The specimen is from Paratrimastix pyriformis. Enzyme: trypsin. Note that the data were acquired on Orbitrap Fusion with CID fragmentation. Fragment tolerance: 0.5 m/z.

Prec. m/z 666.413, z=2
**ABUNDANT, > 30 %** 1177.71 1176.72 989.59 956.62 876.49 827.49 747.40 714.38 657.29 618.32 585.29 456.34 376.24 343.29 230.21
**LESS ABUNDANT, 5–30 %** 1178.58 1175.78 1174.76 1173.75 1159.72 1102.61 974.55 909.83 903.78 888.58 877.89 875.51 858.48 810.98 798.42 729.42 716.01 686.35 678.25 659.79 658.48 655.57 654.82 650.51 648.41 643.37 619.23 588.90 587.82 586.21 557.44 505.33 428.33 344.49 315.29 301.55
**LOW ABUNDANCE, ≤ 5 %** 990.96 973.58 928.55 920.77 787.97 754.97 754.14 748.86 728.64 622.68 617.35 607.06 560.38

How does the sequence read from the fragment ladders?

The precursor ion at m/z 666.413 carries charge 2+, so its neutral mass is 1330.811 Da.

From a start of water plus a proton (19.018), the y ions read from the C-terminal end:
y1 376.24: +357.22 = K(+229.16)
y2 505.33: +129.09 = E
y3 618.32: +112.99 = L/I
y4 747.40: +129.08 = E
y5 876.49: +129.09 = E
y6 989.59: +113.10 = L/I
Intact peptide (MH+) less the final y ion: 342.23 = L/I with the terminal +229.16

We read the b series from the N-terminus, starting from a proton (1.007):
b1 343.29: +342.28 = L/I with the terminal +229.16
b2 456.34: +113.05 = L/I
b3 585.29: +128.95 = E
b4 714.38: +129.09 = E
b5 827.49: +113.11 = L/I
b6 956.62: +129.13 = E
What is left from the last b ion to MH+ less water: 357.19 = K(+229.16)

Record: peptide [TMT6plex]-LIEELEK[TMT6plex], matched; mass 1330.811 Da, calculated. Telling L from I takes more than these masses.

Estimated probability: 0.99
Peak annotations:
| m/z | ion |
|---|---|
| 376.24 | y(1) |
| 505.33 | y(2) |
| 618.32 | y(3) |
| 747.40 | y(4) |
| 876.49 | y(5) |
| 989.59 | y(6) |
| 343.29 | b(1) |
| 456.34 | b(2) |
| 585.29 | b(3) |
| 714.38 | b(4) |
| 827.49 | b(5) |
| 956.62 | b(6) |
| 729.42 | y(4)-H2O |
| 858.48 | y(5)-H2O |
| 315.29 | a(1) |
| 428.33 | a(2) |
| 557.44 | a(3) |
| 686.35 | a(4) |
| 928.55 | a(6) |
| 657.29 | precursor-H2O²⁺ |
| 586.21 | b(3) isotope |
| 619.23 | y(3) isotope |